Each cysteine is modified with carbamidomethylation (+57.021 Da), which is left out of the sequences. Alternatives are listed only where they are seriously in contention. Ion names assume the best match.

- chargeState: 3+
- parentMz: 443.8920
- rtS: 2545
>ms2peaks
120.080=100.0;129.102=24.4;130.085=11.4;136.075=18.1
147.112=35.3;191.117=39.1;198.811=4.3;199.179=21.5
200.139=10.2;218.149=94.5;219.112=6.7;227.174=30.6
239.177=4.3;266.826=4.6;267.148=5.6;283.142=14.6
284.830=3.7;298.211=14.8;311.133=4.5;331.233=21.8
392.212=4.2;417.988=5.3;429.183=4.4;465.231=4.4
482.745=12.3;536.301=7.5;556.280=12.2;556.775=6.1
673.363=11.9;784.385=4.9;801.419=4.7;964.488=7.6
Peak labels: 120.08 immonium F; 129.10 y1-18; 130.09 y1-17; 136.08 immonium Y; 147.11 y1; 191.12 a2; 219.11 b2; 392.21 y6-18^2+; 429.18 internal YQH; 482.75 y7^2+; 536.30 y4; 556.28 y8^2+; 673.36 y5; 801.42 y6; 964.49 y7
Plausible peptides:
1) AFFYQHFIEK (very high, 99%)
Precursor error: -0.9 ppm | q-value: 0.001 | Taxon: Caenorhabditis elegans | Observed mass: 1328.654 Da | Residues whose order the peaks leave open: A1-F2, F7-E9

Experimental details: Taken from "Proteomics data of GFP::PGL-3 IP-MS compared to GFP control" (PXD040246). Sample origin: Caenorhabditis elegans. The sample: material: embryos; treatment: heat stress (26 °C); extract: GFP-Trap immunoprecipitation. The proteins were cleaved with trypsin. The spectra come from Orbitrap Exploris 480, and fragmentation was by HCD.